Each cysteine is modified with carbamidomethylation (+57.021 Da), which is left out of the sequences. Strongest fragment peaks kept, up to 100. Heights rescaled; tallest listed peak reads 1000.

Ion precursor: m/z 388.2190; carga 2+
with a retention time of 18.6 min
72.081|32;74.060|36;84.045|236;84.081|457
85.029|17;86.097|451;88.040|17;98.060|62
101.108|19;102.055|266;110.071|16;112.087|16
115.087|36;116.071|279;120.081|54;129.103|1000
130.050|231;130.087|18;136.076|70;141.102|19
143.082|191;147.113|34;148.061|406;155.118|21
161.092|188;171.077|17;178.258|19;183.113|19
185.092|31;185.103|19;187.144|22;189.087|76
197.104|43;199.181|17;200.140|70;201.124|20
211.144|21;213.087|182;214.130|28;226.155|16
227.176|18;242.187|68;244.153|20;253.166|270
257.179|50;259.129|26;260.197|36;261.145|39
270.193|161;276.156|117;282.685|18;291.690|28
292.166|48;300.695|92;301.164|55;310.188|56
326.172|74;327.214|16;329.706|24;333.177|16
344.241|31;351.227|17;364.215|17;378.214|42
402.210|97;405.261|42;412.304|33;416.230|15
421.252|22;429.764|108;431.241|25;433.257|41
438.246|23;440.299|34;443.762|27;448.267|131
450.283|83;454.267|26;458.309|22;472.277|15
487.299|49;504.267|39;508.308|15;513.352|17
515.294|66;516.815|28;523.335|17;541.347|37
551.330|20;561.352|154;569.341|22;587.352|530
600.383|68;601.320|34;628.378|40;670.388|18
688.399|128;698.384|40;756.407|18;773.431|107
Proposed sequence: STGRLLE
Confidence: 99%
Mods: none
Precursor mass error: -0.2 ppm
Cleavages seen: 5 of 6
Observed mass: 774.423 Da
Assigned peaks: 74.06 is imm(T); 84.05 is imm(E-H2O); 86.10 is imm(L/I); 102.06 is imm(E); 112.09 is imm(R-NH3); 130.05 is y1-H2O; 148.06 is y1; 161.09 is a2; 171.08 is b2-H2O; 189.09 is b2; 261.15 is y2; 327.21 is GRL internal; 402.21 is b4; 440.30 is GRLL internal; 487.30 is a5; 515.29 is b5; 569.34 is y5-H2O; 587.35 is y5; 600.38 is a6; 628.38 is b6; 670.39 is y6-H2O; 688.40 is y6

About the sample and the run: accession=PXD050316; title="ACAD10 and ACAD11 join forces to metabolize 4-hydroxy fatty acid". The sample under study is from Homo sapiens. Digestion: Glu-C. Mass spectrometer: Orbitrap Fusion Lumos. Fragmentation method: HCD.